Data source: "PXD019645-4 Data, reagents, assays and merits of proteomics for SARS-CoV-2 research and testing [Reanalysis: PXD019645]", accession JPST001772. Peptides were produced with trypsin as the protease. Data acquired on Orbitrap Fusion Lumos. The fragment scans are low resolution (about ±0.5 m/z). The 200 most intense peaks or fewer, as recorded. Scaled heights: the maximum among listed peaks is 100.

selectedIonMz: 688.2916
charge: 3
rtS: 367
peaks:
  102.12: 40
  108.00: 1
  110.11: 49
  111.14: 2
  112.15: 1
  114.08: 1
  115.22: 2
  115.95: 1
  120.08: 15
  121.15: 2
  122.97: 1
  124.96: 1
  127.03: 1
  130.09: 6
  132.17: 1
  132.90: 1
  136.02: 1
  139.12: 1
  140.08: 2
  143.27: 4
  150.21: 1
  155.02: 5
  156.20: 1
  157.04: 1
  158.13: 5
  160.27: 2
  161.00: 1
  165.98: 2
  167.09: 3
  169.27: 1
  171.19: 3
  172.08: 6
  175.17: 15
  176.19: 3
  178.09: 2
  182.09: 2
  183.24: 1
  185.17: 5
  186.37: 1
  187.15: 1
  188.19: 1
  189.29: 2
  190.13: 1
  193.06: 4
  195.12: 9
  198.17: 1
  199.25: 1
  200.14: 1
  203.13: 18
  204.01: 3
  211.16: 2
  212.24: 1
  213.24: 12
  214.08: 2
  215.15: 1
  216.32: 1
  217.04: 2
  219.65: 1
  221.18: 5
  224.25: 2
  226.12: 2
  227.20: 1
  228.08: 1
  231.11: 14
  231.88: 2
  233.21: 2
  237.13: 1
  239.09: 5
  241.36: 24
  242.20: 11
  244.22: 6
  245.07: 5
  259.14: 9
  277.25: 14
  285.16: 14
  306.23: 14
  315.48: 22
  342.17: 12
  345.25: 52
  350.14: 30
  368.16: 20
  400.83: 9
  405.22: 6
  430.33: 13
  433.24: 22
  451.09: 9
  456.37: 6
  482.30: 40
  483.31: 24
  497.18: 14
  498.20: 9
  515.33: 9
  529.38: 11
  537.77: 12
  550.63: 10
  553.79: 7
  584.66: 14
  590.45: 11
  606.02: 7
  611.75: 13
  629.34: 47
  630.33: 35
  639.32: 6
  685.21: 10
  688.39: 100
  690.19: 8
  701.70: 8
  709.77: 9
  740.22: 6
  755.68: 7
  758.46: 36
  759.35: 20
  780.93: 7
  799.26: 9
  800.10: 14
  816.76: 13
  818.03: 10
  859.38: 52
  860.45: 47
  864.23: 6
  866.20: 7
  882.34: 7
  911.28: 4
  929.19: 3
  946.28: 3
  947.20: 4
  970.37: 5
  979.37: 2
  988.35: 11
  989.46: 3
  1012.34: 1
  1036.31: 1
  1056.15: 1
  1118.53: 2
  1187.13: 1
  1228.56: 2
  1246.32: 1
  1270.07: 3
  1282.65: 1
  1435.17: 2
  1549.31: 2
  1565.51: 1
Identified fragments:
y7: 859.38
y3: 345.25
immonium H: 110.11
y5: 629.34
a1: 102.12
y4: 482.30
y6: 758.46
b3-H2O: 350.14
y5^2: 315.48
b3: 368.16
y6 M+1: 759.35
a2: 203.13
y1: 175.17
immonium F: 120.08
b4-H2O: 497.18
b2: 231.11
y7^2: 430.33
y15^3: 611.75
y8: 988.35
b9-H2O^2: 529.38
b6-H2O: 685.21
b7-H2O: 799.26
b4: 515.33
y1-NH3: 158.13
b8: 946.28
y8 M+1: 989.46
y10-H2O: 1228.56
Best candidate: ETHM(ox)MGNEEETEFHGLR, probability 98%
PTMs: oxidation on M4
Error: +0.5 ppm
Measured neutral mass: 2061.853 Da
Residues the ladder does not order: E1-T2, M5-E8, G15-L16